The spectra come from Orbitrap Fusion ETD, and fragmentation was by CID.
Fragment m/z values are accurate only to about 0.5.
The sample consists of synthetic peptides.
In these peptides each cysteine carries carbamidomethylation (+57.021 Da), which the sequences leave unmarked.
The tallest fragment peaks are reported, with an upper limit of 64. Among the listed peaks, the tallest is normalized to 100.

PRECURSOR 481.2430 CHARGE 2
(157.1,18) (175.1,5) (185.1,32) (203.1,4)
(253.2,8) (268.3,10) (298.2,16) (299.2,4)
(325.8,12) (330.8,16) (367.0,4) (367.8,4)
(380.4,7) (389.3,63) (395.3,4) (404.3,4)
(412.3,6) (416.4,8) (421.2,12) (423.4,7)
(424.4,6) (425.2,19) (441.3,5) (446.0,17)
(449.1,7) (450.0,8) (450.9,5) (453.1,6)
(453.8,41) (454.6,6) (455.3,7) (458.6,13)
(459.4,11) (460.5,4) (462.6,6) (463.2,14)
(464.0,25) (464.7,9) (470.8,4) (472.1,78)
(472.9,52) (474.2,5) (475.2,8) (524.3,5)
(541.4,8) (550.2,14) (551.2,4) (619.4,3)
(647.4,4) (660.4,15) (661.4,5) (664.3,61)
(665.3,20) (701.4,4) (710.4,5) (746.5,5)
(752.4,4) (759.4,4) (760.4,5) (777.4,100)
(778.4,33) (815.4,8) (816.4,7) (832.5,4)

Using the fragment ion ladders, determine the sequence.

The precursor ion at m/z 481.2430 carries charge 2+, so its neutral mass is 960.471 Da.

The y ladder begins at 19.018 (water plus a proton) and is read from the C-terminus:
y(n) 421.2: +402.2 = an unresolved gap
y(n) 550.2: +129.0 = E
y(n) 664.3: +114.1 = N
y(n) 777.4: +113.1 = L/I
From the end of the y ladder to the whole peptide (MH+): 184.1 = tentatively A + L/I, or P + S, order unknown

b series from the N-terminal end, starting value H+ (1.007):
b2 185.1: +184.1 = tentatively A + L/I, or P + S, order unknown
b3 298.2: +113.1 = L/I
b4 412.3: +114.1 = N
b5 541.4: +129.1 = E
b6 701.4: +160.0 = C(+57.02)
b7 815.4: +114.0 = N
MH+ less water exceeds the last b ion by 128.1, corresponding to K/Q

Together the steps give (184.1 Da)LNECN(K/Q), with each open stretch written as its mass. Read L as L or I.

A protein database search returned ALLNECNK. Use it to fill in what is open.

184.1 = AL (calculated 184.121)
The peptide's calculated mass is 960.470 Da.

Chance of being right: 99%
Ions assigned: 421.2 = y3 | 550.2 = y4 | 664.3 = y5 | 777.4 = y6 | 389.3 = y6^2 | 446.0 = y7^2 | 185.1 = b2 | 298.2 = b3 | 412.3 = b4 | 541.4 = b5 | 701.4 = b6 | 815.4 = b7 | 404.3 = y3-17 | 759.4 = y6-18 | 760.4 = y6-17 | 395.3 = b4-17 | 524.3 = b5-17 | 157.1 = a2 | 472.1 = prec-18^2 | 551.2 = y4 iso1 | 665.3 = y5 iso1 | 778.4 = y6 iso1